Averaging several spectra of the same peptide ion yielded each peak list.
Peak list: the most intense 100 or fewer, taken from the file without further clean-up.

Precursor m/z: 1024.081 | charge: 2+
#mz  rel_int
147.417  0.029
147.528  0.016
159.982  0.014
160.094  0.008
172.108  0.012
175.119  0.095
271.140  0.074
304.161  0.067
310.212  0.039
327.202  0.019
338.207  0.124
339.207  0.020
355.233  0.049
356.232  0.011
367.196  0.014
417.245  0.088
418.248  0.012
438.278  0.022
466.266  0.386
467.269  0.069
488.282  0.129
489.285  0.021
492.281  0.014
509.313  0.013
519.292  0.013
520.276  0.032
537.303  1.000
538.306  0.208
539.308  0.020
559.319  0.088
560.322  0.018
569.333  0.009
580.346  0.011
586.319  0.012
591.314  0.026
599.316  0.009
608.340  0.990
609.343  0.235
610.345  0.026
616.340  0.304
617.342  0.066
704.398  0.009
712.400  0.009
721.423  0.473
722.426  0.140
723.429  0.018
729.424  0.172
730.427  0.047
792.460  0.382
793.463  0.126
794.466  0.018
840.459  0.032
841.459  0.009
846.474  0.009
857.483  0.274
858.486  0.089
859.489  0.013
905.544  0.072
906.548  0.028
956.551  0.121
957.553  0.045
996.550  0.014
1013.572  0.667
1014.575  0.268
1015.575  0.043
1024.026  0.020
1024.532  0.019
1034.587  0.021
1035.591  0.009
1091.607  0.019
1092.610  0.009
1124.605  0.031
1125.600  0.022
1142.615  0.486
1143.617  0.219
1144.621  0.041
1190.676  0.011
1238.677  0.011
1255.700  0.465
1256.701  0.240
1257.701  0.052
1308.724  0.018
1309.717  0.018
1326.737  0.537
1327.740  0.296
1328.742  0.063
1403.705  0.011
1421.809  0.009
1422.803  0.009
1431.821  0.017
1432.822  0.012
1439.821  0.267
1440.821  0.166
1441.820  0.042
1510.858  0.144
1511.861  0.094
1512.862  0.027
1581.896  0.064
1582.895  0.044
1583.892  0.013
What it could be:
1. Q(-17.03)LIQAALALEGVQLGAALER (prob. 0.99)
Mods: cyclisation to pyroglutamate on Q1
Matched intensity: 98%
Backbone bonds with an ion: 17 of 19
Protein match: 4-hydroxy-tetrahydrodipicolinate reductase (dapB, P04036)
Annotated peaks:
m/z 175.12: y1
m/z 271.14: internal-QAA
m/z 304.16: y2
m/z 310.21: a3
m/z 327.20: internal-AALA
m/z 338.21: b3
m/z 339.21: b3 M+1
m/z 355.23: internal-LIQ
m/z 356.23: internal-LIQ M+1
m/z 417.25: y3
m/z 418.25: y3 M+1
m/z 438.28: a4
m/z 466.27: b4
m/z 467.27: b4 M+1
m/z 488.28: y4
m/z 489.29: y4 M+1
m/z 509.31: a5
m/z 519.29: b5-H2O
m/z 520.28: b5-NH3
m/z 537.30: b5
m/z 538.31: b5 M+1
m/z 539.31: b5 M+2
m/z 559.32: y5
m/z 560.32: y5 M+1
m/z 580.35: a6
m/z 591.31: b6-NH3
m/z 599.32: y6-NH3
m/z 608.34: b6
m/z 609.34: b6 M+1
m/z 610.35: b6 M+2
m/z 616.34: y6
m/z 617.34: y6 M+1
m/z 704.40: b7-NH3
m/z 712.40: y7-NH3
m/z 721.42: b7
m/z 722.43: b7 M+1
m/z 723.43: b7 M+2
m/z 729.42: y7
m/z 730.43: y7 M+1
m/z 792.46: b8
m/z 793.46: b8 M+1
m/z 794.47: b8 M+2
m/z 840.46: y8-NH3
m/z 841.46: y8-NH3 M+1
m/z 846.47: y17-H2O²⁺
m/z 857.48: y8
m/z 858.49: y8 M+1
m/z 859.49: y8 M+2
m/z 905.54: b9
m/z 906.55: b9 M+1
m/z 956.55: y9
m/z 957.55: y9 M+1
m/z 996.55: y10-NH3
m/z 1013.57: y10
m/z 1014.58: y10 M+1
m/z 1015.58: y10 M+2
m/z 1034.59: b10
m/z 1035.59: b10 M+1
m/z 1091.61: b11
m/z 1092.61: b11 M+1
m/z 1124.61: y11-H2O
m/z 1125.60: y11-H2O M+1
m/z 1142.62: y11
m/z 1143.62: y11 M+1
m/z 1144.62: y11 M+2
m/z 1190.68: b12
m/z 1238.68: y12-NH3
m/z 1255.70: y12
m/z 1256.70: y12 M+1
m/z 1257.70: y12 M+2
m/z 1308.72: y13-H2O
m/z 1309.72: y13-H2O M+1
m/z 1326.74: y13
m/z 1327.74: y13 M+1
m/z 1328.74: y13 M+2
m/z 1421.81: y14-H2O
m/z 1422.80: y14-NH3
m/z 1431.82: b14
m/z 1432.82: b14 M+1
m/z 1439.82: y14
m/z 1440.82: y14 M+1
m/z 1441.82: y14 M+2
m/z 1510.86: y15
m/z 1511.86: y15 M+1
m/z 1512.86: y15 M+2
m/z 1581.90: y16
m/z 1582.90: y16 M+1
m/z 1583.89: y16 M+2

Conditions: Sample source (organism): Escherichia coli. Fragmented using HCD.